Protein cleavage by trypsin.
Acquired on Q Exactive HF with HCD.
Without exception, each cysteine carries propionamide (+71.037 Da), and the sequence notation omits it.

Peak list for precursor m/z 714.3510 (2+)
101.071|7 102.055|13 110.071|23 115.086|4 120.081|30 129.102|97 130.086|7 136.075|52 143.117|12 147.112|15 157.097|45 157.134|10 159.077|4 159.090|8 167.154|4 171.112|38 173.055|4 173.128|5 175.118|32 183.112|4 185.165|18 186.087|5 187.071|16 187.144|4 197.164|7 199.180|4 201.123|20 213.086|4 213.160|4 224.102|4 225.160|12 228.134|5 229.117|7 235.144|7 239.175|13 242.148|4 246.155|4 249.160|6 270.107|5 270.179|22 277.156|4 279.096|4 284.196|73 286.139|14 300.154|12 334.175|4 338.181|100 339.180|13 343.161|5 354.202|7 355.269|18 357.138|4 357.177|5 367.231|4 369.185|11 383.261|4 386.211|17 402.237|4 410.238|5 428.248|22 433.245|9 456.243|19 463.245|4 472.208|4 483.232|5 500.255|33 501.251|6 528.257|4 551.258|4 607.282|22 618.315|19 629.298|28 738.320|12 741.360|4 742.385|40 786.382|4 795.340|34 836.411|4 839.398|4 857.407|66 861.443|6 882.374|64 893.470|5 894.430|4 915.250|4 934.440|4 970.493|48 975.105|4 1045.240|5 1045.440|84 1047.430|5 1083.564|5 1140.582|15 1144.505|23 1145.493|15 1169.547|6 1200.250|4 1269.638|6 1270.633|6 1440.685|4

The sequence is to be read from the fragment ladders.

The precursor, m/z 714.3510 with charge state 2+, has neutral mass 1426.687 Da.

y series, read from the C-terminus, beginning at water plus a proton (19.018):
y1 175.118: +156.100 = R
y2 338.181: +163.063 = Y
y? 607.282: +269.101 = a gap that this step does not resolve
y? 738.320: +131.038 = M
y? 795.340: +57.020 = G
y? 882.374: +87.034 = S
y? 1045.440: +163.066 = Y
y? 1144.505: +99.065 = V
Interval from the last y ion to the full peptide (MH+): 283.19 = a gap that this step does not resolve

b series, read from the N-terminus, beginning at a proton (1.007):
b2 171.112: +170.105 = a gap (could be A + V, or G + L/I, in either order)
b3 284.196: +113.084 = L/I
b4 383.261: +99.065 = V

Sequence with mass gaps: (170.105 Da)LVYSGM(269.101 Da)YR. Any L could be I.

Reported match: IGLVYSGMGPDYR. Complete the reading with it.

The gap of 170.105 is IG, calculated 170.106.
The gap of 269.101 is GPD, calculated 269.101.
The peptide's calculated mass is 1426.691 Da.

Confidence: very high
Interpreted peaks: 136.08 [Y immonium], 143.12 [a2], 171.11 [b2], 175.12 [y1], 270.11 [int GPD], 270.18 [int GLV], 284.20 [b3], 338.18 [y2], 355.27 [a4], 383.26 [b4], 433.25 [int GLVY], 607.28 [y5], 629.30 [y11²⁺], 738.32 [y6], 795.34 [y7], 882.37 [y8], 1045.44 [y9], 1144.51 [y10]